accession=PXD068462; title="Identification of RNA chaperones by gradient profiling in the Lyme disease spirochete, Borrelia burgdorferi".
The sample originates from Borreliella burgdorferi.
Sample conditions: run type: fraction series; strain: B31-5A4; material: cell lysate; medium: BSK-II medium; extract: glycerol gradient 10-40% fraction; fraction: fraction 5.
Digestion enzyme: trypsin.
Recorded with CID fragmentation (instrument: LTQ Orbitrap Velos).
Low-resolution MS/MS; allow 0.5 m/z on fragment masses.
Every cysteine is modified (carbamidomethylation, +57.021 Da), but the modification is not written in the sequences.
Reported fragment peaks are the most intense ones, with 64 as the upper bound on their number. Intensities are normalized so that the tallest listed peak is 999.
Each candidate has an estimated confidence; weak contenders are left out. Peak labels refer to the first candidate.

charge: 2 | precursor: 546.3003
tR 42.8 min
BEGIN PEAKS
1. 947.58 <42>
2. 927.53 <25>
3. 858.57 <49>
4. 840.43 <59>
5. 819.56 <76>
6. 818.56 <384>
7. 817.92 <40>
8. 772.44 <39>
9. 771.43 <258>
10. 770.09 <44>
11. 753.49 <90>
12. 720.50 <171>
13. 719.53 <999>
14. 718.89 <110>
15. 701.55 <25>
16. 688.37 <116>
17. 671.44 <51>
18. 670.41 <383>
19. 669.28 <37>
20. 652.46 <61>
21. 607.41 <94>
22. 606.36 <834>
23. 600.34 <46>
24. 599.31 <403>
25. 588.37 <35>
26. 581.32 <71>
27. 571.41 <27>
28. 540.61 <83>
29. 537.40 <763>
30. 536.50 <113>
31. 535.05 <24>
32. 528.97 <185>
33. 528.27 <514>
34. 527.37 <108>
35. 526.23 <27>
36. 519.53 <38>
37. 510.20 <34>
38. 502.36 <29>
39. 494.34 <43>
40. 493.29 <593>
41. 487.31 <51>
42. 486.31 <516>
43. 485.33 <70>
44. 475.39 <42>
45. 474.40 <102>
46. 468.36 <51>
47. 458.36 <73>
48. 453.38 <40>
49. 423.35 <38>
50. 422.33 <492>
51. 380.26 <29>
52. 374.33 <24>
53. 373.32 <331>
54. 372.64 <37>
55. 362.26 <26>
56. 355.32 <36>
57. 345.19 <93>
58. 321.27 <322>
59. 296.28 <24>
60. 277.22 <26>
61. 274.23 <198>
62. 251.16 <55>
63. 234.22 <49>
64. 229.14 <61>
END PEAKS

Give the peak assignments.
mz,ion
234.22,y2
321.27,y3
422.33,y4
493.29,y5
606.36,y6
719.53,y7
818.56,y8
947.58,y9
474.40,y9^2
274.23,b3
373.32,b4
486.31,b5
599.31,b6
670.41,b7
771.43,b8
858.57,b9
588.37,y6-H2O
701.55,y7-H2O
355.32,b4-H2O
468.36,b5-H2O
581.32,b6-H2O
652.46,b7-H2O
753.49,b8-H2O
840.43,b9-H2O
927.53,b10-H2O
345.19,a4
458.36,a5
571.41,a6
537.40,precursor-H2O^2
374.33,b4 iso1
423.35,y4 iso1
487.31,b5 iso1
494.34,y5 iso1
600.34,b6 iso1
607.41,y6 iso1
671.44,b7 iso1
720.50,y7 iso1
772.44,b8 iso1
819.56,y8 iso1

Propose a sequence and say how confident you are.
SGEVILATSSK (prob. 99%)